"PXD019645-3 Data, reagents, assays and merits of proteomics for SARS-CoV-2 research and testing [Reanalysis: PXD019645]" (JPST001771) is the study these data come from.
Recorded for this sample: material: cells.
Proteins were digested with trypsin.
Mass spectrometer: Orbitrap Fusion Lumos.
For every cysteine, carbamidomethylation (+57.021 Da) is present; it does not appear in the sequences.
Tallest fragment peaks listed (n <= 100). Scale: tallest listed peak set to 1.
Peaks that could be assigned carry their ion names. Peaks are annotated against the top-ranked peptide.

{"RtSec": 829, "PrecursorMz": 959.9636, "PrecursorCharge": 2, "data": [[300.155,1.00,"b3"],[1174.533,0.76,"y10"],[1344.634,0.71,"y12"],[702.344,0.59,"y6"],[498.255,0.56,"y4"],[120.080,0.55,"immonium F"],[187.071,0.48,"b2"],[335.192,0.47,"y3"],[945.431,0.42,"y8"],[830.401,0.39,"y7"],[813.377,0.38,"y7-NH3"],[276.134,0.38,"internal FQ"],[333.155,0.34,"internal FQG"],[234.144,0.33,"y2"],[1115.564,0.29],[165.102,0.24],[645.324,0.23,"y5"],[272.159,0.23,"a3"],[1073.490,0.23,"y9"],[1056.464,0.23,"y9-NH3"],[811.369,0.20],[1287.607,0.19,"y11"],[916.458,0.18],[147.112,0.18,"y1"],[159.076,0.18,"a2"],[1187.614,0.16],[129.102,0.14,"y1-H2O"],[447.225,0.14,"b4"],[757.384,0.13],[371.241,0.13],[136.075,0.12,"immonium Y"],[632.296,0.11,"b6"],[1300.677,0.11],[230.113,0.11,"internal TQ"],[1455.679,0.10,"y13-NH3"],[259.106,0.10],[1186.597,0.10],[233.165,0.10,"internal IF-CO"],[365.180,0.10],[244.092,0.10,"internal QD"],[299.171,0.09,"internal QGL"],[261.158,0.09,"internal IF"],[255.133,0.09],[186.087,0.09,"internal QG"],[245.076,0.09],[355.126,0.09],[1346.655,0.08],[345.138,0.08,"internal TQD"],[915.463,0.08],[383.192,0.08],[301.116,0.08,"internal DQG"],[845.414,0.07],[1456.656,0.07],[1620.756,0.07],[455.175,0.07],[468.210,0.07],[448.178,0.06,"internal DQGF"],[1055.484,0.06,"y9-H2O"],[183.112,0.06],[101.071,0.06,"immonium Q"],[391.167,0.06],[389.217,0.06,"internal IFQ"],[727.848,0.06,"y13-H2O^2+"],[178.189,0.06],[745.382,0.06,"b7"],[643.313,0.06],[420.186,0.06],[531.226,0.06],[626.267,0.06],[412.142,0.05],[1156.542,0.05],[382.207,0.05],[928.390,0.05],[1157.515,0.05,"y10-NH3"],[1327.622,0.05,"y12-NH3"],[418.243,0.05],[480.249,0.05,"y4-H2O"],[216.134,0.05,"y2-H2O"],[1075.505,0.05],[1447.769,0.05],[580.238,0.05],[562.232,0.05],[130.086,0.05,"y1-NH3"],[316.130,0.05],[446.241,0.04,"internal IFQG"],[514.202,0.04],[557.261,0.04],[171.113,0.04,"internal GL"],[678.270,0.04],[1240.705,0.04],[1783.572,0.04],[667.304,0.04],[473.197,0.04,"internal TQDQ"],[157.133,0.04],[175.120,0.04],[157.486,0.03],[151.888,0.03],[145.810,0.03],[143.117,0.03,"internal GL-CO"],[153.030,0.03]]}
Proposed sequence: DAIFQGLTQDQGFYTSK, very high
PTMs: none; Molecular formula: C86H127N21O29; Calculated mass: 1917.9109 Da; Error: +0.9 ppm; Cleavages seen: 15 of 16; Precursor neutral mass: 1917.913 Da; Residues the ladder does not order: D1-A2
Probable co-eluting peptide: QVDEFLASIASPSSDVPR, charge 2, m/z 959.48; its peaks: y1 175.120, y3 371.241, y7 757.384, y11 1115.564, y12 1186.597